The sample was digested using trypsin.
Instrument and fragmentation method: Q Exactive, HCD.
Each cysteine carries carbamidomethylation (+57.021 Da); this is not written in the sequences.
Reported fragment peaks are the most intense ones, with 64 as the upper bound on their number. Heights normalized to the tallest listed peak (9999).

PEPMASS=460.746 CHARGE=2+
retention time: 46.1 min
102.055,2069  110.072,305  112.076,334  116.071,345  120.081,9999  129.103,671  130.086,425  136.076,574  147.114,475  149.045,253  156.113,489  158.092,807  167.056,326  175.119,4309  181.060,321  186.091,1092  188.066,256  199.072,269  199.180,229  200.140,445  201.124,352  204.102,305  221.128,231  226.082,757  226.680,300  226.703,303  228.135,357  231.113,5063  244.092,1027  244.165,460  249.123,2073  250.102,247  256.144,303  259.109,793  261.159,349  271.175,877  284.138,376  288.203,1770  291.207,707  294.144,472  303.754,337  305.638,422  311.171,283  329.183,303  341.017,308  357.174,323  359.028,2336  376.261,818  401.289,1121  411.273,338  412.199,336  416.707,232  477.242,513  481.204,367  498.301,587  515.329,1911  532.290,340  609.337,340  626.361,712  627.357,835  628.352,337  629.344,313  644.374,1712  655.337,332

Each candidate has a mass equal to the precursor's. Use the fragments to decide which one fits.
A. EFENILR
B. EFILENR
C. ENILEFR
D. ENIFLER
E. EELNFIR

A
Matching the b and y ions to the spectrum gives 5 for A, 2 for B, 3 for C, 3 for D and 2 for E.

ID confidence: confident
Peak labels: 102.055 a1 | 120.081 immonium F | 158.092 y1-NH3 | 175.119 y1 | 200.140 internal-NI-CO | 226.082 internal-EN-H2O | 228.135 internal-NI | 244.092 internal-EN | 249.123 a2 | 259.109 b2-H2O | 271.175 y2-NH3 | 288.203 y2 | 357.174 internal-ENI | 401.289 y3 | 498.301 y4-NH3 | 515.329 y4 | 626.361 y5-H2O | 644.374 y5